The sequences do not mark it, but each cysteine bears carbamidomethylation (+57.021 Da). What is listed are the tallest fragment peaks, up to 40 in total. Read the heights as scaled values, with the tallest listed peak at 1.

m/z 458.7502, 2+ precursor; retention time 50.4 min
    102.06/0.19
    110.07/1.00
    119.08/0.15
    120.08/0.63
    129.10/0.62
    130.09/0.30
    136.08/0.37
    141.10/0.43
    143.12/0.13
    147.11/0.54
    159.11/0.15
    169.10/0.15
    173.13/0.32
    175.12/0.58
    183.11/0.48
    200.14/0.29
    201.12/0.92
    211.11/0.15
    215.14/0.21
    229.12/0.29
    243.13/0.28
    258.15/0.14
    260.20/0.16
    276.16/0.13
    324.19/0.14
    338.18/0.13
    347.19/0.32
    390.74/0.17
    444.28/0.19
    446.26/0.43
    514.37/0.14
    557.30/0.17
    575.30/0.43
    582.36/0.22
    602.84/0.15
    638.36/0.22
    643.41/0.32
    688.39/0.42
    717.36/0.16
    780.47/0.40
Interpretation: EVLEVAEK
How sure: confident
Matched intensity: 41%
Cleavages seen: 6 of 7
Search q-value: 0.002
Observed mass: 915.486 Da
Assignments: 147.11 y1 +K, 276.16 y2 +E, 347.19 y3 +A, 446.26 y4 +V, 575.30 y5 +E, 688.39 y6 +L, 229.12 b2 +EV, 129.10 y1-H2O, 130.09 y1-NH3, 258.15 y2-H2O, 557.30 y5-H2O, 211.11 b2-H2O, 324.19 b3-H2O, 102.06 a1, 201.12 a2

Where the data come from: The sample was digested using trypsin. Spectra were acquired by HCD fragmentation.